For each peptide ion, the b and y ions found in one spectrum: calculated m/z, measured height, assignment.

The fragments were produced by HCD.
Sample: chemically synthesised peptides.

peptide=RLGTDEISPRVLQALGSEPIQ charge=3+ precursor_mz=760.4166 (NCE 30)
147.0764	35	y(1)
260.1605	4	y(2)
357.2133	33	y(3)
486.2558	1	y(4)
543.2885	11	b(5)
669.3804	3	b(12) 2+
672.3311	2	b(6)
733.4097	7	b(13) 2+
768.9283	17	b(14) 2+
825.4703	16	b(15) 2+
853.9810	12	b(16) 2+
897.4971	12	b(17) 2+
962.0184	100	b(18) 2+
1010.5447	3	b(19) 2+
1067.0868	25	b(20) 2+

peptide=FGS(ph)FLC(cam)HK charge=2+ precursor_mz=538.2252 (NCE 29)
147.1128	93	y(1)
205.0972	73	b(2)
284.1717	47	y(2)
372.0955	24	b(3)
436.1802	22	y(6) 2+
444.2024	74	y(3)
464.6910	20	y(7) 2+
557.2864	100	y(4)
704.3549	93	y(5)
871.3532	29	y(6)
928.3747	24	y(7)

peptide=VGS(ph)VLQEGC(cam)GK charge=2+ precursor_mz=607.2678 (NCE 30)
147.1128	8	y(1)
157.0972	11	b(2)
204.1343	10	y(2)
324.0955	9	b(3)
339.6474	2	y(6) 2+
364.1649	8	y(3)
396.1895	9	y(7) 2+
421.1864	34	y(4)
550.2290	46	y(5)
678.2875	64	y(6)
791.3716	100	y(7)
890.4400	15	y(8)
1057.4384	6	y(9)
1114.4598	11	y(10)

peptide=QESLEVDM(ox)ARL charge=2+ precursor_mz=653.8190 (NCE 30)
132.1019	11	y(1)
258.1085	49	b(2)
288.2030	8	y(2)
345.1405	15	b(3)
359.2401	11	y(3)
481.7524	6	y(8) 2+
506.2755	28	y(4)
587.2672	7	b(5)
588.2717	16	b(10) 2+
621.3025	83	y(5)
720.3709	99	y(6)
849.4135	100	y(7)
962.4976	21	y(8)
1049.5295	84	y(9)
1178.5721	10	y(10)